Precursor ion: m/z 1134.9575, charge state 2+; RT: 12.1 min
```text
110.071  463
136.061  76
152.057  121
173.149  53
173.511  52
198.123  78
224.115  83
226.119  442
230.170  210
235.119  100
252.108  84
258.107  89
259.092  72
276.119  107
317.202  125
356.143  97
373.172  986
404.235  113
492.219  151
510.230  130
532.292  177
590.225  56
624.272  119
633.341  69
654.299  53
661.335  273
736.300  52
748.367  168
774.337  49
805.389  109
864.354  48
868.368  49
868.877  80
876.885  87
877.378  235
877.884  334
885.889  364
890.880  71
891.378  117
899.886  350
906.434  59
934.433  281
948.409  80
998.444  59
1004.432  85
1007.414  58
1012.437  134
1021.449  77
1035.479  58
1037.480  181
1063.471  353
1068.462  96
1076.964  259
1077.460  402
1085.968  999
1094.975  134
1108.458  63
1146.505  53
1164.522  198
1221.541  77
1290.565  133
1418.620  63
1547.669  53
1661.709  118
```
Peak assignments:
276.119  y2 +QE
373.172  y3 +P
510.230  y4 +H
624.272  y5 +N
317.202  b1 +[TMT6plex]-S
404.235  b2 +S
532.292  b3 +Q
661.335  b4 +E
748.367  b5 +S
805.389  b6 +G
934.433  b7 +E
1063.471  b8 +E
1164.522  b9 +T
1221.541  b10 +G
258.107  y2-H2O
259.092  y2-NH3
356.143  y3-NH3
492.219  y4-H2O
864.354  y7-NH3
1007.414  y9-H3PO4
1108.458  y10-H3PO4
1146.505  b9-H2O
1290.565  b11-H3PO4
1418.620  b12-H3PO4
1547.669  b13-H3PO4
1661.709  b14-H3PO4
899.886  b15-H3PO4++
948.409  b16-H3PO4++
1012.437  b17-H3PO4++
633.341  a4
906.434  a7
1035.479  a8
1085.968  parent-H3PO4++
198.123  internal-PQ-CO
224.115  internal-NH-CO
226.119  internal-PQ
235.119  internal-HP
252.108  internal-NH
110.071  imm. H
230.170  intact tag
Proposed sequence: [TMT6plex]-SSQESGEETGS[Phospho]QENHPQE (prob. 99%)
Formula: C83[13C]4H135N25[15N]O43P
Precursor mass error: -0.6 ppm
Share of listed intensity explained: 70%
Protein: Secretogranin-1 (CHGB, P05060)
Protein's organism: Homo sapiens
Cleavage: one end was not made by the enzyme

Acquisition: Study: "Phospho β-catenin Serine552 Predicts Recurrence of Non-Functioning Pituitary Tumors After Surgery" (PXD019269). Sampled organism(s): Homo sapiens. Sample conditions: material: pituitary tumour tissue; clinical group: non-functioning pituitary tumour; extract: TiO2 phosphopeptide enrichment; tmt channels: non-invasive/non-recurrent (126), invasive (127, 129), recurrent (130); fraction: bRPLC fraction 6. The protein sample was treated with trypsin for digestion. Peptides were fragmented with HCD and the spectra were recorded on LTQ Orbitrap.